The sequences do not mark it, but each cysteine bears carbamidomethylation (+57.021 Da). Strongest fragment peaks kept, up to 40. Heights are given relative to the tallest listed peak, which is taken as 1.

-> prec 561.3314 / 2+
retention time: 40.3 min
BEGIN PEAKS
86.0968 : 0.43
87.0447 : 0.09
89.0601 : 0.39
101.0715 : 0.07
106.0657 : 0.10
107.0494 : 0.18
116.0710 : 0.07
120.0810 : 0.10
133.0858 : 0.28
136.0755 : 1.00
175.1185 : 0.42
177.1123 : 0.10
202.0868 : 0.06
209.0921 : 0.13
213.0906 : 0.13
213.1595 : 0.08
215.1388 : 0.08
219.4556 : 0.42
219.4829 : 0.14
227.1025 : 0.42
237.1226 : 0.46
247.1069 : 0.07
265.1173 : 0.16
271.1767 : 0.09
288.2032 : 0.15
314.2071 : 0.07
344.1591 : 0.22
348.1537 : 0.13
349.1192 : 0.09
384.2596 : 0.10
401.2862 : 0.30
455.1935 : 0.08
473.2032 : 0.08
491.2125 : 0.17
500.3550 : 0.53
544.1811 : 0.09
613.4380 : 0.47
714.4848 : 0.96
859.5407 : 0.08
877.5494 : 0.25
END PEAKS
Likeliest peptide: (ac)-TTYTLVLLR
Estimated confidence: 99%
Calculated mass: 1120.6492 Da | Error: -0.9 ppm | Share of listed intensity explained: 69% | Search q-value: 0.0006 | Protein match: Phosphoglycerate mutase (PF3D7_1120100, Q8IIG6) | Residues: 2-10 | Species: Plasmodium falciparum | Precursor neutral mass: 1120.648 Da
Labelled peaks: 86.0968 -> Imm-L/I, 116.0710 -> a1, 136.0755 -> Imm-Y, 175.1185 -> y1, 213.1595 -> LV internal, 215.1388 -> TL internal, 227.1025 -> b2-H2O, 237.1226 -> TY-CO internal, 247.1069 -> TY-H2O internal, 265.1173 -> TY internal, 271.1767 -> y2-NH3, 288.2032 -> y2, 314.2071 -> TLV internal, 384.2596 -> y3-NH3, 401.2862 -> y3, 491.2125 -> b4-H2O, 500.3550 -> y4, 613.4380 -> y5, 714.4848 -> y6, 859.5407 -> y7-H2O, 877.5494 -> y7

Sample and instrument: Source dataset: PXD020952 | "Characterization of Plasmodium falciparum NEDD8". Species of origin: Plasmodium falciparum D10. The study characterises the NEDD8 homolog of the malaria parasite Plasmodium falciparum and asks which parasite proteins it is conjugated to. Parasites expressing HA-tagged PfNEDD8 and wild type parasites were lysed and immunoprecipitated with anti-HA antibodies, and the eluates were analysed by LC-MS/MS, with the wild type immunoprecipitate serving as the non-specific control. Sample conditions: strain: D10; material: asexual erythrocytic stage parasites (saponin-isolated); genotype: expressing HA-tagged PfNEDD8; treatment: anti-HA immunoprecipitation; medium: RPMI1640-albumax in human erythrocytes; time: asynchronous culture; extract: anti-HA immunoprecipitate, in-gel trypsin digest. Proteins were proteolysed with trypsin. Instrument = Q Exactive HF; fragmentation = HCD.